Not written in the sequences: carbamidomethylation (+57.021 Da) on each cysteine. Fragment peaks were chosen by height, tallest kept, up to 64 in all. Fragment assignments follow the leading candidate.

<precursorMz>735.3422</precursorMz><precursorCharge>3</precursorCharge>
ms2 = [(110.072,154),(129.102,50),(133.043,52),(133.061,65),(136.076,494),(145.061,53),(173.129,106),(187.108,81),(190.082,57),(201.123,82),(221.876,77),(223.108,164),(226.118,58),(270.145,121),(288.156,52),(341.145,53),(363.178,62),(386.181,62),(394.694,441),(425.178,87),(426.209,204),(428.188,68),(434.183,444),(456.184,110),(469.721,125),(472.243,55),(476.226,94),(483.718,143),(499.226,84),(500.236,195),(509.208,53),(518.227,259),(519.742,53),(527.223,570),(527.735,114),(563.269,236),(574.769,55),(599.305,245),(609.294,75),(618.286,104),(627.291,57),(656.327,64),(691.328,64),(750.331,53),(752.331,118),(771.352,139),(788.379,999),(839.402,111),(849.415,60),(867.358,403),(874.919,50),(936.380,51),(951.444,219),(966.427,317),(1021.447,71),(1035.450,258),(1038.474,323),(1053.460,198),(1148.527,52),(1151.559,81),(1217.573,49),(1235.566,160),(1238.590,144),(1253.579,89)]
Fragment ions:
mz,ion
133.061,y1
190.082,y2
426.209,y4
563.269,y5
691.328,y6
788.379,y7
394.694,y7²⁺
951.444,y8
476.226,y8²⁺
1038.474,y9
519.742,y9²⁺
1151.559,y10
1238.590,y11
839.402,y15²⁺
874.919,y16²⁺
145.061,b2
456.184,b5
527.223,b6
752.331,b8
867.358,b9
434.183,b9²⁺
966.427,b10
483.718,b10²⁺
1053.460,b11
1253.579,b13
627.291,b13²⁺
771.352,y7-NH3
386.181,y7-NH3²⁺
1021.447,y9-NH3
509.208,b6-H2O
425.178,b9-H2O²⁺
1035.450,b11-H2O
518.227,b11-H2O²⁺
1148.527,b12-H2O
574.769,b12-H2O²⁺
1235.566,b13-H2O
618.286,b13-H2O²⁺
428.188,a5
499.226,a6
173.129,int(SL-CO)
187.108,int(VS)
201.123,int(SL)
226.118,int(PQ)
270.145,int(SLS-H2O)
288.156,int(SLS)
341.145,int(PQD)
363.178,int(PQH)
500.236,int(PQHH)
599.305,int(PQHHV)
656.327,int(PQHHVG)
110.072,H immonium
136.076,Y immonium
Suggested sequence: SGSSHAPQDVSLSYPQHHVGN
Confidence: near certain, 99%
Mods: none | Elemental formula: C93H138N30O33 | Theoretical neutral mass: 2203.0043 Da | Error: +0.2 ppm | Explained intensity: 91% | Cleavages seen: 15 of 20 | Precursor neutral mass: 2203.005 Da | Order taken from the database: S1-G2, S3-H5, P7-Q8, H18-V19

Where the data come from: Sample species: Homo sapiens. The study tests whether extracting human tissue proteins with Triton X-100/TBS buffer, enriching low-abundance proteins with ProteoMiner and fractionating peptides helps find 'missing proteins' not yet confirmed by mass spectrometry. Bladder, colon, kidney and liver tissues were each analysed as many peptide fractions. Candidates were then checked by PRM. The sample: material: bladder tissue; method: LC-MS/MS, Q Exactive HF. For these spectra the fragmentation method was HCD.